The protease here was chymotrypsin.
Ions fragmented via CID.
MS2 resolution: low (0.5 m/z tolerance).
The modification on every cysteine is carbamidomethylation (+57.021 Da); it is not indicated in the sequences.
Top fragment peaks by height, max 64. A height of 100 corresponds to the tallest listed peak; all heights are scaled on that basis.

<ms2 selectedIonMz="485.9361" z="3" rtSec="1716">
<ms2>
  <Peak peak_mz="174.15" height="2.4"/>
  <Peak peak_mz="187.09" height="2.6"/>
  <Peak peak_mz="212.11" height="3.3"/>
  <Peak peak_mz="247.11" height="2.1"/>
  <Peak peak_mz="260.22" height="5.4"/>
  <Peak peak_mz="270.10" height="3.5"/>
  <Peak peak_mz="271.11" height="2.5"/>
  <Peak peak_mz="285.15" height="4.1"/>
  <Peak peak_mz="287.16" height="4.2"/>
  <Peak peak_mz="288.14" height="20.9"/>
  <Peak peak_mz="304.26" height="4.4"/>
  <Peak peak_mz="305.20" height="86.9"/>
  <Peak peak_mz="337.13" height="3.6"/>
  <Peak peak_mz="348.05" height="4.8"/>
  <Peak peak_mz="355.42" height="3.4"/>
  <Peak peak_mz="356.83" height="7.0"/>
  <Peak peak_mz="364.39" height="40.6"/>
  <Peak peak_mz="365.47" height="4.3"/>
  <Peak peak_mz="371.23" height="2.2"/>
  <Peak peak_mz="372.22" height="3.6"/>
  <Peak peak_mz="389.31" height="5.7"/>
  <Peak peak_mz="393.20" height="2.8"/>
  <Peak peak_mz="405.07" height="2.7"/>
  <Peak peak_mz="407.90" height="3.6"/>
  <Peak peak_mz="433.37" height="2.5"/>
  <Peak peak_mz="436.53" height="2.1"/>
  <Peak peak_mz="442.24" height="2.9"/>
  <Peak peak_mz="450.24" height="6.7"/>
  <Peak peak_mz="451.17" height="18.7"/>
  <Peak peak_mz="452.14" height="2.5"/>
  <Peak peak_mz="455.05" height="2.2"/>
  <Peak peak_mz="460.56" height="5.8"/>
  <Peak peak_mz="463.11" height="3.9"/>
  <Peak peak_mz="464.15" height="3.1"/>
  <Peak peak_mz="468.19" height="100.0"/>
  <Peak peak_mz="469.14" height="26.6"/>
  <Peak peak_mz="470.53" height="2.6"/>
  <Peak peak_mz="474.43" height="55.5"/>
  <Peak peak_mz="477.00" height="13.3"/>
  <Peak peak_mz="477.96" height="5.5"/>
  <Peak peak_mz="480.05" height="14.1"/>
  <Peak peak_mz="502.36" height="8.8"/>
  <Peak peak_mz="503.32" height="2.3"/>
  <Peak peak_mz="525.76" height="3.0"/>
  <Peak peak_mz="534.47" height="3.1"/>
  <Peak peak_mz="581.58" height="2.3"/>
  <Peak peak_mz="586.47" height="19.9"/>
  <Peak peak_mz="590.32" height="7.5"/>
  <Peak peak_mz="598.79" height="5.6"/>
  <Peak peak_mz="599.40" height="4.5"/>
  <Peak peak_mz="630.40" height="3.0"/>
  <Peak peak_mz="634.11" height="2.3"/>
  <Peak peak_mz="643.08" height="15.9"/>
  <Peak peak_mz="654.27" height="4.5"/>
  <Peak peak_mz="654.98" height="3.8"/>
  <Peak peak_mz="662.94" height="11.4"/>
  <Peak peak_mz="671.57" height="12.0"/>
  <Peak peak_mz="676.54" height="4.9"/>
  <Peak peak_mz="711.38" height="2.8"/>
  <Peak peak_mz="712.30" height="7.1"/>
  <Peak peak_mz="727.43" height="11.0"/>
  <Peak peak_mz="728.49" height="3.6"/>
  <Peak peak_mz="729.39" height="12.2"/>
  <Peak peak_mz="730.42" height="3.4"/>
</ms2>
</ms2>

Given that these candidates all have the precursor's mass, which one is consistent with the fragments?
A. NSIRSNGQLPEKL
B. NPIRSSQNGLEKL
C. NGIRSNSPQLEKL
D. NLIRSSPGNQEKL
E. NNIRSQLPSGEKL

Candidate C: NGIRSNSPQLEKL.

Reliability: high
What each peak is:
y2	260.22
y3	389.31
y4	502.36
y5	630.40
y6	727.43
y6++	364.39
y10++	586.47
y11++	643.08
y12++	671.57
b3	285.15
b7	729.39
y3-H2O	371.23
precursor-H2O+++	480.05
y4 isotope	503.32
y6 isotope	728.49
b7 isotope	730.42